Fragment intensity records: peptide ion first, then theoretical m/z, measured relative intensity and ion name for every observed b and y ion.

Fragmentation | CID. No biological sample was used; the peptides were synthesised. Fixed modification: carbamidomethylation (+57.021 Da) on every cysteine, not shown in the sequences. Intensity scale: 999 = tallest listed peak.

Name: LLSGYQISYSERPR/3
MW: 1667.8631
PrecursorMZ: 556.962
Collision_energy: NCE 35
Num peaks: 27
175.119 1 y1
214.640 1 y3++
227.175 71 b2
272.172 1 y2
279.161 1 y4++
314.207 9 b3
322.677 1 y5++
371.229 1 b4
404.209 2 y6++
428.273 2 y3
447.725 7 y7++
504.267 10 y8++
534.292 2 b5
557.315 1 y4
568.296 32 y9++
644.347 2 y5
649.828 20 y10++
662.351 2 b6
678.339 51 y11++
699.357 1 b12++
721.855 999 y12++
747.883 1 b13++
775.435 1 b7
778.397 45 y13++
894.443 1 y7
1025.530 1 b9
1241.605 1 b11

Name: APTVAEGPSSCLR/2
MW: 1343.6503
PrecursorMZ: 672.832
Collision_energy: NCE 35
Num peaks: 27
270.145 64 b3
288.203 8 y2
369.213 137 b4
388.690 6 y7++
440.250 135 b5
448.234 43 y3
453.211 7 y8++
488.729 34 y9++
535.266 39 y4
538.264 17 y10++
569.293 303 b6
588.788 57 y11++
622.298 17 y5
626.314 170 b7
637.314 202 y12++
719.350 600 y6
723.367 5 b8
776.372 999 y7
810.399 23 b9
897.431 10 b10
905.415 688 y8
976.452 692 y9
1057.462 17 b11
1075.520 127 y10
1170.546 48 b12
1176.568 108 y11
1273.620 1 y12

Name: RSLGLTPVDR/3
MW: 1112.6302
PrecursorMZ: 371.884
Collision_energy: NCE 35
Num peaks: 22
175.119 29 y1
179.116 1 b3++
195.111 1 y3++
243.637 886 y4++
264.169 22 b5++
290.146 19 y2
294.161 213 y5++
314.692 999 b6++
357.224 159 b3
363.219 90 b7++
379.214 2 y7++
389.214 50 y3
412.753 8 b8++
414.246 47 b4
470.267 7 b9++
479.272 8 y9++
486.267 737 y4
527.330 211 b5
587.315 27 y5
628.378 348 b6
700.399 1 y6
870.504 1 y8

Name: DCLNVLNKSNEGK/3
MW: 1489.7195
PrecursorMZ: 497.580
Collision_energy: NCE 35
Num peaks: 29
147.113 4 y1
167.092 2 y3++
204.134 23 y2
276.065 114 b2
331.677 10 y6++
333.177 4 y3
388.698 37 y7++
389.149 33 b3
445.241 91 y8++
447.220 28 y4
479.245 67 b8++
503.192 4 b4
522.761 18 b9++
534.252 30 y5
551.796 226 y10++
579.782 15 b10++
602.260 21 b5
608.338 999 y11++
644.304 50 b11++
662.347 7 y6
688.354 26 y12++
715.344 8 b6
776.390 12 y7
829.387 4 b7
889.474 3 y8
957.482 1 b8
988.542 1 y9
1044.514 2 b9
1158.557 1 b10

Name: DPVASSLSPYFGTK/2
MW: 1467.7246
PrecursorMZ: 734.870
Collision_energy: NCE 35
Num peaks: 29
213.087 6 b2
248.160 6 y2
305.182 40 y3
312.155 150 b3
383.193 222 b4
400.203 1 y7++
452.250 111 y4
456.745 3 y8++
470.225 129 b5
500.261 2 y9++
557.257 65 b6
579.295 2 y11++
615.314 14 y5
628.830 28 y12++
670.341 320 b7
677.356 41 y13++
712.366 498 y6
757.373 296 b8
799.398 999 y7
854.425 4 b9
912.483 316 y8
999.515 301 y9
1017.489 59 b10
1086.547 562 y10
1157.584 323 y11
1164.557 71 b11
1221.579 13 b12
1256.652 26 y12
1322.626 47 b13

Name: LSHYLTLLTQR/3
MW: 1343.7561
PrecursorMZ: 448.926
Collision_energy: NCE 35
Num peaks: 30
152.092 2 y2++
169.595 3 b3++
175.119 26 y1
201.123 11 b2
202.616 64 y3++
259.158 254 y4++
303.178 192 y2
307.668 26 b5++
315.700 141 y5++
338.182 9 b3
358.192 118 b6++
366.224 45 y6++
404.225 999 y3
414.734 594 b7++
422.766 8 y7++
471.276 603 b8++
501.246 15 b4
504.298 18 y8++
517.309 633 y4
521.800 111 b9++
572.827 6 y9++
585.830 32 b10++
614.330 45 b5
616.343 6 y10++
630.393 111 y5
715.377 249 b6
731.441 10 y6
828.461 338 b7
941.545 38 b8
1042.593 1 b9

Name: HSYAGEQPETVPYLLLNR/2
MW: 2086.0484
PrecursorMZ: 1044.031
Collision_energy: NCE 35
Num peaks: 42
289.162 1 y2
388.162 21 b3
402.246 37 y3
459.199 42 b4
500.212 4 b9++
515.330 64 y4
516.220 28 b5
600.270 9 b11++
609.348 14 y10++
628.414 49 y5
645.263 140 b6
721.904 13 y12++
730.328 6 b13++
773.321 421 b7
786.425 3 y13++
786.870 3 b14++
791.477 17 y6
843.412 4 b15++
850.454 8 y15++
870.374 17 b8
888.530 821 y7
931.986 53 y16++
975.502 23 y17++
987.599 108 y8
999.417 57 b9
1088.646 119 y9
1100.464 49 b10
1199.533 405 b11
1217.689 29 y10
1296.585 24 b12
1314.742 999 y11
1442.800 204 y12
1459.649 24 b13
1571.843 34 y13
1572.733 83 b14
1628.864 113 y14
1685.817 43 b15
1699.901 100 y15
1798.901 23 b16
1862.965 80 y16
1912.944 17 b17
1949.997 12 y17